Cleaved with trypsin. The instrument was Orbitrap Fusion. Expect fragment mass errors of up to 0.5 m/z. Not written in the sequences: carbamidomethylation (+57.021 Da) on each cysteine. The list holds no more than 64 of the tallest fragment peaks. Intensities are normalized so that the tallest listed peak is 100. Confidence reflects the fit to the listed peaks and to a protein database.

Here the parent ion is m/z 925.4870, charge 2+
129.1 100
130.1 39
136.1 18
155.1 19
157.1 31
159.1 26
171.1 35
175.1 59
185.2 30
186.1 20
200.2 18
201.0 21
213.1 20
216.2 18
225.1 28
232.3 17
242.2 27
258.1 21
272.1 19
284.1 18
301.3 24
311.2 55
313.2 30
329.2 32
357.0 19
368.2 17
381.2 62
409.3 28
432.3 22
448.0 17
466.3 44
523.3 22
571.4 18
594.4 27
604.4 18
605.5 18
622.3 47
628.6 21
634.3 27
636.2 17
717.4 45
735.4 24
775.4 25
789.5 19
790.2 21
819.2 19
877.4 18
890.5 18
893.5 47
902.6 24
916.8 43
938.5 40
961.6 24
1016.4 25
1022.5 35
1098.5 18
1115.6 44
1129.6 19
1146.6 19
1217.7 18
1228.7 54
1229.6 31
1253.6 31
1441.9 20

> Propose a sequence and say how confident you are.
GVDHGGVIVNNASVLGWR
Estimated probability: 99%

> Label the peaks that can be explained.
{"129.1": "a2", "157.1": "b2", "159.1": "imm(W)", "175.1": "y1", "272.1": "b3", "381.2": "a4", "409.3": "b4", "466.3": "b5", "523.3": "b6", "594.4": "a7", "604.4": "b7-18", "622.3": "b7", "717.4": "y6", "735.4": "b8", "790.2": "y15(2+)", "902.6": "y8", "916.8": "precursor-18(2+)", "1016.4": "y9", "1115.6": "y10", "1228.7": "y11", "1229.6": "y11+i", "1441.9": "y14"}

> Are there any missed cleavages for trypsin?
Zero missed sites.

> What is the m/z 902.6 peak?
The signal at m/z 902.6 corresponds to y8, namely the last 8 residues (NASVLGWR), charge 1+.